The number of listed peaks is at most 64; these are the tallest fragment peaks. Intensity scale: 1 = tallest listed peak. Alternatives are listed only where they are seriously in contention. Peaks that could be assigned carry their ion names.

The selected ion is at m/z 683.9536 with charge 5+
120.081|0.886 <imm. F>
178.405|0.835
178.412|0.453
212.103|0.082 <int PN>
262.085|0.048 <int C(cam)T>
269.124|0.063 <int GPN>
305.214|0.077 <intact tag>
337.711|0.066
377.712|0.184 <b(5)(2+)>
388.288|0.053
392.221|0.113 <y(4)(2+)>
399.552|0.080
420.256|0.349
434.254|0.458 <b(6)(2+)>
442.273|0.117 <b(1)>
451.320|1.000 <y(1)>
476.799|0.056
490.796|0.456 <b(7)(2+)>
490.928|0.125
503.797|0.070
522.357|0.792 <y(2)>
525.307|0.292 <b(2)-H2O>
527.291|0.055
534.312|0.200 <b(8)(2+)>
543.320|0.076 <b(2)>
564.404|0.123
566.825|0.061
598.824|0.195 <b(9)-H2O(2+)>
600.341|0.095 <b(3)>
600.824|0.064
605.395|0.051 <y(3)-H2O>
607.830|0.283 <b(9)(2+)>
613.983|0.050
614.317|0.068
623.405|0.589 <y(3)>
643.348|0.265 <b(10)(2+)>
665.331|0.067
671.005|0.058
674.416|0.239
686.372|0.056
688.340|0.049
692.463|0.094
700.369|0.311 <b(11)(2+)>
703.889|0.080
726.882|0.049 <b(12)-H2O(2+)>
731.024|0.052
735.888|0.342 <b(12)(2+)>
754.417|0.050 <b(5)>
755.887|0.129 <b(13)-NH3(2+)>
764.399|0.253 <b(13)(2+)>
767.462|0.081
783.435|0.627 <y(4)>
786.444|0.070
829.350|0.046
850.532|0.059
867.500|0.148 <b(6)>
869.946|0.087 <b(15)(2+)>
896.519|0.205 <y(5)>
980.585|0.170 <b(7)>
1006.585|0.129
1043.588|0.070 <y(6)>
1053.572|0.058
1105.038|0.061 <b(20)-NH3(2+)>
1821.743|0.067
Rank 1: (tmtpro)-HTGPGILSM(ox)ANAGPNTNGSQFFIC(cam)TAK(tmtpro)
Confidence: 0.99
Chemical formula: C136[13C]14H237N37[15N]4O45S2 | Calculated monoisotopic mass: 3414.7310 Da | Explained intensity: 70% | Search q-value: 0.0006 | Source protein: Peptidyl-prolyl cis-trans isomerase A (PPIA, P62937) | Neutral mass: 3414.732 Da

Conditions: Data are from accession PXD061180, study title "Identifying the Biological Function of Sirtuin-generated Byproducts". Taxonomy: Homo sapiens. Sample details: strain: HCT116; material: cell lysate; extract: soluble fraction after 48-58 °C heat gradient; multiplexed treatments: water control, O-acetyl-ADP-ribose, ADP-ribose, nicotinamide, NAD, AMP (1 mM each). Digestion: trypsin. Instrument: Orbitrap Fusion Lumos (fragmentation by HCD).